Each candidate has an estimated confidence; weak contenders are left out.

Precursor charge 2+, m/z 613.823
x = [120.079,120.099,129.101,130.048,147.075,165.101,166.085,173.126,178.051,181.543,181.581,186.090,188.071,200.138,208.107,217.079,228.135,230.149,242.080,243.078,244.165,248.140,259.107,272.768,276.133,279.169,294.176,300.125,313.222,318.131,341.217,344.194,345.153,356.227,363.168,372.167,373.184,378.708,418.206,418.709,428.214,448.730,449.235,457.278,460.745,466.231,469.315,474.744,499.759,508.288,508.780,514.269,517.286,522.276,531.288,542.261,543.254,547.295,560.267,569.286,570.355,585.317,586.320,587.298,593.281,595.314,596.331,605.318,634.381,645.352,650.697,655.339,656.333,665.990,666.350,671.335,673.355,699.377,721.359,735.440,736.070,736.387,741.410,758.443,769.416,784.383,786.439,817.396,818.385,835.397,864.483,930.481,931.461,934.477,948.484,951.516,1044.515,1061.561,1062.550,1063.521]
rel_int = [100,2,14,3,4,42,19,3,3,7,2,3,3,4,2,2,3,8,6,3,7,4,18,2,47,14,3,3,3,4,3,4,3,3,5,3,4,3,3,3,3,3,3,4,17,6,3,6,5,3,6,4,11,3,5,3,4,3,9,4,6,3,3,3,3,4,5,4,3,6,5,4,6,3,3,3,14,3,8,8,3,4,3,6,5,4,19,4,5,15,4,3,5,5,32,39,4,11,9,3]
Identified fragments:
| m/z | ion |
|---|---|
| 166.085 | y1 |
| 279.169 | y2 |
| 634.381 | y5 |
| 735.440 | y6 |
| 864.483 | y7 |
| 951.516 | y8 |
| 276.133 | b2 |
| 363.168 | b3 |
| 721.359 | b6 |
| 835.397 | b7 |
| 418.206 | b7^2 |
| 948.484 | b8 |
| 474.744 | b8^2 |
| 1061.561 | b9 |
| 531.288 | b9^2 |
| 934.477 | y8-17 |
| 1062.550 | y9-17 |
| 259.107 | b2-17 |
| 345.153 | b3-18 |
| 817.396 | b7-18 |
| 930.481 | b8-18 |
| 931.461 | b8-17 |
| 466.231 | b8-17^2 |
| 522.276 | b9-18^2 |
| 248.140 | a2 |
| 605.318 | p-17^2 |
| 200.138 | internal NL-28 |
| 228.135 | internal NL |
| 230.149 | internal TK |
| 318.131 | internal SET |
| 341.217 | internal NLL |
| 344.194 | internal TKN |
| 457.278 | internal TKNL |
| 469.315 | internal KNLL |
| 120.079 | imm F |
| 418.709 | b7^2 M+1 |
Top candidate: FQSETKNLLF (confident, 99%)
Formula: C57H87N13O17
Calculated mass: 1225.6343 Da
Matched intensity: 55%
Bond coverage: 8 of 9
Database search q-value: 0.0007
From protein: Lactotransferrin (LTF, P02788)
Residues: 653-662
Protein's organism: Homo sapiens
Neutral mass: 1225.631 Da
Order not shown by the fragments: F1-Q2

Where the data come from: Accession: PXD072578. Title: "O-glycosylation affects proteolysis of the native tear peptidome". Origin (species): Homo sapiens. Recorded for this sample: material: tear fluid; extract: endogenous peptides (10 kDa filtrate). No enzymatic digestion preceded the measurement of these peptides. Spectra were acquired by HCD fragmentation; the instrument was Orbitrap Eclipse.